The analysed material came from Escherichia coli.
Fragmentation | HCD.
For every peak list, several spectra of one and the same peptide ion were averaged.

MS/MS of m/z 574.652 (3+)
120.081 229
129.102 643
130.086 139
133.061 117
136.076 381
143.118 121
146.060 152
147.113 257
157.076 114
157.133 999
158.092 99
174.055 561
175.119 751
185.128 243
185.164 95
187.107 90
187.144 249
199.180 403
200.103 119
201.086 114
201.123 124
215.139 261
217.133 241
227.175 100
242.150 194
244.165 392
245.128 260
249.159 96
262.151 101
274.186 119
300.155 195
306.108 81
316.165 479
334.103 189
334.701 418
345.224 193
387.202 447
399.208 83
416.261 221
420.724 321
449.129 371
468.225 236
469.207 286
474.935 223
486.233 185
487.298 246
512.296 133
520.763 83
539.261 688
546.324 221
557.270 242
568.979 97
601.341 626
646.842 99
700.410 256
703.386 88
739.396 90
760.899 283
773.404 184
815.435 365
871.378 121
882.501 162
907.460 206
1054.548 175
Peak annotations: {"175.119": "y1+", "262.151": "y2+", "399.208": "y3+", "512.296": "y4+", "334.701": "y5++", "420.724": "y7++", "520.763": "y9++", "474.935": "y12+++", "185.128": "b2+", "300.155": "b3+", "882.501": "b8+", "1054.548": "b10+", "158.092": "y1-NH3+", "646.842": "y11-NH3++", "703.386": "y12-NH3++", "760.899": "y13-NH3++", "157.133": "a2+", "568.979": "parent-NH3+++"}
Peptide call: AIDLLRAEGDRLHSR (almost certain, 99%)
Monoisotopic mass: 1720.9333 Da
Bond coverage: 9 of 14
Species: Escherichia coli